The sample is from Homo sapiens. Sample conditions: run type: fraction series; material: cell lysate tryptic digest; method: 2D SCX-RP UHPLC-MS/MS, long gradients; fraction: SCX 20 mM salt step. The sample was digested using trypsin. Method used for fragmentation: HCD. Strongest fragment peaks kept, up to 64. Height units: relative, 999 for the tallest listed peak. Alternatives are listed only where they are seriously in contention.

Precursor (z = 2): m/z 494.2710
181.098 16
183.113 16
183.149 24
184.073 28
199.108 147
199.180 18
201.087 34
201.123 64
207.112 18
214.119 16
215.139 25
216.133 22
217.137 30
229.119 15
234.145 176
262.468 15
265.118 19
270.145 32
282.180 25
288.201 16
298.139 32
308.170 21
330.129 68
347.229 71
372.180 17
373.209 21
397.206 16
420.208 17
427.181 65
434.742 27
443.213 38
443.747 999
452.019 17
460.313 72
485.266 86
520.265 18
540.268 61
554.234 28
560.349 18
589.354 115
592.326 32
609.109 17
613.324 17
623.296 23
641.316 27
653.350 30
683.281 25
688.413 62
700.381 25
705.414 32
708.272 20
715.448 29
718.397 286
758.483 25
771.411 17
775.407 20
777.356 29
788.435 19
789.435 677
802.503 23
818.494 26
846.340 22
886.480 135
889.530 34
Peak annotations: 181.098 (b_2-H2O); 183.113 (LS-H2O internal); 199.108 (b_2); 201.087 (AE internal); 201.123 (LS internal); 216.133 (y_2-H2O); 234.145 (y_2); 270.145 (b_3); 298.139 (PAE internal); 330.129 (AEQ(deam) internal); 347.229 (y_3); 427.181 (PAEQ(deam) internal); 434.742 (y_8-H2O^2); 443.213 (AEQ(deam)L internal); 443.747 (y_8^2); 460.313 (y_4); 485.266 (precursor-H2O^2); 540.268 (PAEQ(deam)L internal); 589.354 (y_5); 623.296 (b_6-H2O); 641.316 (b_6); 653.350 (PAEQ(deam)LL internal); 700.381 (y_6-H2O); 718.397 (y_6); 789.435 (y_7); 886.480 (y_8)
Proposed peptide: TPAEQ(deam)LLSK
P(correct): 99%
Modifications: deamidation on Q5
Elemental formula: C43H74N10O16
Precursor error: -1.0 ppm
Bond coverage: 7 of 8
Protein: Pre-mRNA-processing factor 40 homolog A (PRPF40A, O75400)
Residues: 176-184
Species: Homo sapiens
Observed mass: 986.527 Da
Stretches of unproven order: S8-K9